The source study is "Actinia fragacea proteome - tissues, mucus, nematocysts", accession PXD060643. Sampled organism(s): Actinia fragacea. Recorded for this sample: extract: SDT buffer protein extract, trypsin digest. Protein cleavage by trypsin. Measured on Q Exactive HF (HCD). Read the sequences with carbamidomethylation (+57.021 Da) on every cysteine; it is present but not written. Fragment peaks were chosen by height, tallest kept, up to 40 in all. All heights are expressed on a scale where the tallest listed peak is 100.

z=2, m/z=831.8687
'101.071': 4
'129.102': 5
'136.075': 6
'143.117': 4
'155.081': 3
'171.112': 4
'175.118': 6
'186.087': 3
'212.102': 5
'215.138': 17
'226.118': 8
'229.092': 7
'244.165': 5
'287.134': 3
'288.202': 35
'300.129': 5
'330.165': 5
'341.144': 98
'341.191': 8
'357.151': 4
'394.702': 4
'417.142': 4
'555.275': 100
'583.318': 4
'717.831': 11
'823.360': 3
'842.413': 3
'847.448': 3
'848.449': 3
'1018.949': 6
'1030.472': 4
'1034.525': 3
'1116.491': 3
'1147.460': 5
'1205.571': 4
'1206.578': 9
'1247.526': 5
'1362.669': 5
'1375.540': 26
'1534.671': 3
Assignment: QSSLGCGMCVEIHGK
Chance of being right: 85%
Mass error: -5.7 ppm; Backbone bonds with an ion: 6 of 14; Termini: one end was not made by the enzyme; Stretches of unproven order: S2-L4, G5-C6, G7-M8, C9-V10, E11-I12, H13-K15
Ion assignments: a1 (101.071) | y1-H2O (129.102) | y3 (341.191) | y5 (583.318) | prec-NH3++ (823.360) | y7 (842.413) | y9 (1030.472) | y11 (1247.526) | y14 (1534.671)